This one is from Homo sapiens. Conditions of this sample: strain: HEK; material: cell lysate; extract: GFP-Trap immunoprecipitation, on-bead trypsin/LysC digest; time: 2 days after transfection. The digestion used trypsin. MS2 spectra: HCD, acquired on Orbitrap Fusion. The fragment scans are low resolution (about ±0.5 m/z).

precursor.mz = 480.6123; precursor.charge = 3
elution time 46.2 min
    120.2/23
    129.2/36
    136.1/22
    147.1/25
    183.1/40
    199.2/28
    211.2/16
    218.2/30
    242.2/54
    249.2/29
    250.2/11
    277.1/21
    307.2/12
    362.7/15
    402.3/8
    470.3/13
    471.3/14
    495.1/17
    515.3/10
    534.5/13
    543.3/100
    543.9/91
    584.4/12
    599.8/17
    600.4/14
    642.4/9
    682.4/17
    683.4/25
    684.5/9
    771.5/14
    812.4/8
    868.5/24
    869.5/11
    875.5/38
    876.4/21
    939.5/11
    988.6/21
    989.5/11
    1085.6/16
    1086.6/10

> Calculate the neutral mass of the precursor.
That works out to 1438.815 Da: (m/z − 1.00728) × 3.

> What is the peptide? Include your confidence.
{"GALLPLSIRDGEAK": "99%"}

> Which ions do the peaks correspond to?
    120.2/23 ?
    129.2/36 b2
    136.1/22 ?
    147.1/25 y1
    183.1/40 ?
    199.2/28 ?
    211.2/16 ?
    218.2/30 y2
    242.2/54 b3
    249.2/29 ?
    250.2/11 ?
    277.1/21 ?
    307.2/12 ?
    362.7/15 y10^3
    402.3/8 ?
    470.3/13 ?
    471.3/14 ?
    495.1/17 y9^2
    515.3/10 ?
    534.5/13 y10-H2O^2
    543.3/100 y10^2
    543.9/91 ?
    584.4/12 ?
    599.8/17 y11^2
    600.4/14 ?
    642.4/9 ?
    682.4/17 ?
    683.4/25 ?
    684.5/9 ?
    771.5/14 ?
    812.4/8 ?
    868.5/24 ?
    869.5/11 ?
    875.5/38 y8
    876.4/21 y8+i
    939.5/11 ?
    988.6/21 y9
    989.5/11 y9+i
    1085.6/16 y10
    1086.6/10 y10+i

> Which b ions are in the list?
b2 and b3.